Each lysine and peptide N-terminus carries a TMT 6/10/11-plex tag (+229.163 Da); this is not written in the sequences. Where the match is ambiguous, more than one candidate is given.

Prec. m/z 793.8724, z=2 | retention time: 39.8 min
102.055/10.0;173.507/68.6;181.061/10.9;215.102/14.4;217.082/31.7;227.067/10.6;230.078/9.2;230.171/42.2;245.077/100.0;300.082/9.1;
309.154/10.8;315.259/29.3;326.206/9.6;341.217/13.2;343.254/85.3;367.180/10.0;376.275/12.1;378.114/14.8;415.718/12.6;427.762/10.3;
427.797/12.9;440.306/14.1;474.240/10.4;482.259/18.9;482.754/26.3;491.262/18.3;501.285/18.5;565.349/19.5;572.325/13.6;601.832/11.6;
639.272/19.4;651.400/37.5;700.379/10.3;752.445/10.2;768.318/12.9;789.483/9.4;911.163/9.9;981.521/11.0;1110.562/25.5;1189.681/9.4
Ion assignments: 378.114 y3 +DED; 343.254 b1 +L; 440.306 b2 +P; 651.400 b4 +PN; 752.445 b5 +T; 981.521 b7 +ND; 1110.562 b8 +E; 245.077 y2-H2O; 315.259 a1; 309.154 int PPN; 639.272 int PPNTND; 102.055 immonium E; 230.171 tag ion
Suggested sequence: LPPNTNDEVDED - high
Modifications: only the fixed ones; Explained intensity: 49%; Bond coverage: 7 of 11; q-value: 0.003; Protein match: Splicing factor 3B subunit 3 (SF3B3, Q15393); Neutral mass: 1585.730 Da

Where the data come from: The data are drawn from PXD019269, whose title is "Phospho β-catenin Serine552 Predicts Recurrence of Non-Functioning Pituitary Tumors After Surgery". The sample was prepared from Homo sapiens. Experimental condition: material: pituitary tumour tissue; clinical group: non-functioning pituitary tumour; extract: TiO2 phosphopeptide enrichment; tmt channels: non-invasive/non-recurrent (126), invasive (127, 129), recurrent (130); fraction: bRPLC fraction 10. The protein sample was treated with trypsin for digestion. Tandem mass spectra were obtained on LTQ Orbitrap by means of HCD fragmentation.